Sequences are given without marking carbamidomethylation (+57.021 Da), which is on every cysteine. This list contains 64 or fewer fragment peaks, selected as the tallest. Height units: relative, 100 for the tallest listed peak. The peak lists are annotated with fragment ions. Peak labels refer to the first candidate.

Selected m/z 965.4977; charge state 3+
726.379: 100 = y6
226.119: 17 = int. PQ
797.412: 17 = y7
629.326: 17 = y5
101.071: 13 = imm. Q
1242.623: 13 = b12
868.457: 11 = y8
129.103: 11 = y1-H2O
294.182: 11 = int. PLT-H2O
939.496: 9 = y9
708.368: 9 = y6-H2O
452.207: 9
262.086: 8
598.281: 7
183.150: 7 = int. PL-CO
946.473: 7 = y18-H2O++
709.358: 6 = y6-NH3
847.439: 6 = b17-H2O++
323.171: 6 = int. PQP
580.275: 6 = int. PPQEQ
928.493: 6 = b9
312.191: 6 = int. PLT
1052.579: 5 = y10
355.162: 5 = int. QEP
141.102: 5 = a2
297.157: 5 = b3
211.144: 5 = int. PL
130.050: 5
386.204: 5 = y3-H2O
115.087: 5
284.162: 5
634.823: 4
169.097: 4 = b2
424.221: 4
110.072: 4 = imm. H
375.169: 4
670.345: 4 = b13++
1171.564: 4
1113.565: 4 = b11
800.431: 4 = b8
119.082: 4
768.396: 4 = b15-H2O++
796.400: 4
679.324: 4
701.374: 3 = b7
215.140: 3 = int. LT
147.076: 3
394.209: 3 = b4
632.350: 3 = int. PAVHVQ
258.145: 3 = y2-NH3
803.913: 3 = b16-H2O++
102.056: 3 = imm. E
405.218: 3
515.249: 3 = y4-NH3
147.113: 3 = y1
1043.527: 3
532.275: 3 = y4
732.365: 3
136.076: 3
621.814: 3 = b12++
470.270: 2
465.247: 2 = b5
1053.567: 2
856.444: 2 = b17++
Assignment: APQPAVHVQGQEPLTASMLAAAPPQEQK, 99%
Mods: none; Formula: C126H204N36O40S; Theoretical neutral mass: 2893.4756 Da; Precursor error: -1.5 ppm; Backbone bonds with an ion: 19 of 27; Measured neutral mass: 2893.471 Da; Stretches of unproven order: A1-P2, V6-H7, G10-Q11, L14-S17, Q25-Q27

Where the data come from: Material from Homo sapiens was analysed. Fragmentation method: HCD.